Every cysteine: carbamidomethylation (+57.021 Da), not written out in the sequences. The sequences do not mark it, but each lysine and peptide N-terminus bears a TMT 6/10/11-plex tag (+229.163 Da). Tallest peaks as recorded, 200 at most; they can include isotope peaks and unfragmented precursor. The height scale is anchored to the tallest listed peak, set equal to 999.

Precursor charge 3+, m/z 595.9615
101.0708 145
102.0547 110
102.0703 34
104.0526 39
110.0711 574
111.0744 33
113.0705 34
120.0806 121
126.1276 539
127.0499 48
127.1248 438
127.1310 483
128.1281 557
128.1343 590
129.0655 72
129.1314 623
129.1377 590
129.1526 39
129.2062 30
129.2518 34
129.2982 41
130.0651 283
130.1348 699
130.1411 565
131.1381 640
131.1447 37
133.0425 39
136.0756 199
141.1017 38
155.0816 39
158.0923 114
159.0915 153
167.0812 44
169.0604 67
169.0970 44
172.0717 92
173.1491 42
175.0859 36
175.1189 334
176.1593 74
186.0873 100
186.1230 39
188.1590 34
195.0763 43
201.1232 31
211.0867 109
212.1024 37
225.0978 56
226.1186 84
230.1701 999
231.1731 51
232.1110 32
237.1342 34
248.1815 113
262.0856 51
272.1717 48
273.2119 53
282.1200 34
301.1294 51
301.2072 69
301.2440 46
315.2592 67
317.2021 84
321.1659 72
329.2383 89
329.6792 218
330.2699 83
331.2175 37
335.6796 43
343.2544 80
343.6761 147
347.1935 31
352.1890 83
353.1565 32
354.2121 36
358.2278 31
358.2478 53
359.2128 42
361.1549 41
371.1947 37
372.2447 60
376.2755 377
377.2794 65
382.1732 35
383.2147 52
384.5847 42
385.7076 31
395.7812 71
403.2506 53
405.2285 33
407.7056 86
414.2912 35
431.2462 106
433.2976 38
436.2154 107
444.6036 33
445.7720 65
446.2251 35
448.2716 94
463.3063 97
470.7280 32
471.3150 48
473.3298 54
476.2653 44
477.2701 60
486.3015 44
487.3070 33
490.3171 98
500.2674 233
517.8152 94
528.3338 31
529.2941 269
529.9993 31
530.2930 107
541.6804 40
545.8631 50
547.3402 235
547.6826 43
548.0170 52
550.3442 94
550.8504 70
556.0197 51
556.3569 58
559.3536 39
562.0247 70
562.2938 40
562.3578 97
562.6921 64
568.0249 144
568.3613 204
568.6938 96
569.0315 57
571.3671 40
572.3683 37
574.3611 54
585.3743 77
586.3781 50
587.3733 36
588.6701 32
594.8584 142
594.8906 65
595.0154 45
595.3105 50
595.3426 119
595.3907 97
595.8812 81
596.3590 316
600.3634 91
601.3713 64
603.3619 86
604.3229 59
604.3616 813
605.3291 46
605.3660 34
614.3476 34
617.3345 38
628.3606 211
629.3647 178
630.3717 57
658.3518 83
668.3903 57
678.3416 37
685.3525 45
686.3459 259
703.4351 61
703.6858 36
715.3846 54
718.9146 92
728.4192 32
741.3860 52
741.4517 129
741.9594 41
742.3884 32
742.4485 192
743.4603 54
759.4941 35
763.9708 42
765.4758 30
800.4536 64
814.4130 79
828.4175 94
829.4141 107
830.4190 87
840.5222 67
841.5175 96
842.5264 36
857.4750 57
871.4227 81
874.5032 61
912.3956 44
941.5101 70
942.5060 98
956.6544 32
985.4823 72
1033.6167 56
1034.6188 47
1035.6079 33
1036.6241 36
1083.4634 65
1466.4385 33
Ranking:
#1 SNS(+79.97)WQGNVGGNK (confidence 99%)
PTMs: phosphorylation on S3; Chemical formula: C67[13C]8H119N20[15N]2O26P; Calculated mass: 1784.8613 Da; Share of listed intensity explained: 46%; Precursor neutral mass: 1784.863 Da; Residues the ladder does not order: S3-Q5, G6-N7
Peaks accounted for: 376.2755: y1 | 490.3171: y2 | 547.3402: y3 | 604.3616: y4 | 703.4351: y5 | 874.5032: y7 | 317.2021: b1 | 431.2462: b2 | 912.3956: b5 | 1083.4634: b7 | 800.4536: y6-NH3 | 857.4750: y7-NH3 | 500.2674: b3-H3PO4 | 686.3459: b4-H3PO4 | 814.4130: b5-H3PO4 | 871.4227: b6-H3PO4 | 985.4823: b7-H3PO4 | 403.2506: a2 | 101.0708: Imm-Q | 159.0915: Imm-W | 230.1701: whole tag | 126.1276: tag reporter | 127.1248: tag reporter | 127.1310: tag reporter | 128.1281: tag reporter | 128.1343: tag reporter | 129.1314: tag reporter | 129.1377: tag reporter | 130.1348: tag reporter | 130.1411: tag reporter | 131.1381: tag reporter | 131.1447: tag reporter | 231.1731: whole tag M+1 | 377.2794: y1 M+1 | 605.3660: y4 M+1

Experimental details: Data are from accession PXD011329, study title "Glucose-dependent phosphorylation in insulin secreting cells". The biological source of the sample is Rattus norvegicus. Experimental condition: strain: INS-1E; material: cell lysate; medium: Krebs-Ringer bicarbonate HEPES buffer; extract: TiO2 phosphopeptide-enriched; multiplexed conditions: high glucose 16.7 mM and low glucose 2.5 mM at 5, 30 and 60 min. The proteins were cleaved with trypsin. Acquisition was done on LTQ Orbitrap Elite.